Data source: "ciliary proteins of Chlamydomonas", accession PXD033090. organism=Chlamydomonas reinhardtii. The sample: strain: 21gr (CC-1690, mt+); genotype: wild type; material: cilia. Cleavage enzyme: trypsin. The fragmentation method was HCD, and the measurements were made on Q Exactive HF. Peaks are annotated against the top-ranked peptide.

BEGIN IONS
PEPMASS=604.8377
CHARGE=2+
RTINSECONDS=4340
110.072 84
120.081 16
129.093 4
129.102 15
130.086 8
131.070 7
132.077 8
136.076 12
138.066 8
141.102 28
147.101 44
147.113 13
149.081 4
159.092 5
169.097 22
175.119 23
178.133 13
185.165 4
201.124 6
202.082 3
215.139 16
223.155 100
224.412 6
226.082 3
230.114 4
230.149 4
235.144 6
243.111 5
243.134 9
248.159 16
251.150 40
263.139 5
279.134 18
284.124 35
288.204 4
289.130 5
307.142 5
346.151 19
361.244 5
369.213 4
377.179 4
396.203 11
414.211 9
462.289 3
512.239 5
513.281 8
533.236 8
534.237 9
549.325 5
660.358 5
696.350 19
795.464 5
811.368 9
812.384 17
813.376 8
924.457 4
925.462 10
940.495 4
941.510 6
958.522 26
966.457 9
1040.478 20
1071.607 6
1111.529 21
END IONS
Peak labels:
223.155: a2
110.072: Imm-H
251.150: b2
958.522: y8
248.159: y2
120.081: Imm-F
215.139: int(TL)
129.102: y1-H2O
147.113: y1
136.076: Imm-Y
396.203: b3-H2O
414.211: b3
130.086: y1-NH3
513.281: b4
1071.607: y9
235.144: int(YV-CO)
941.510: y8-NH3
660.358: b5
263.139: int(YV)
361.244: y3
795.464: y7
549.325: y5
230.149: y2-H2O
462.289: y4
Proposed peptide: HIYVFSTLTK
Confidence: very strong
Runners-up: n/a
Chemical formula: C58H89N13O15 | Calculated monoisotopic mass: 1207.6601 Da | Error: +0.6 ppm | Bonds covered: 9 of 9 | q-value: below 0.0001 | Observed mass: 1207.661 Da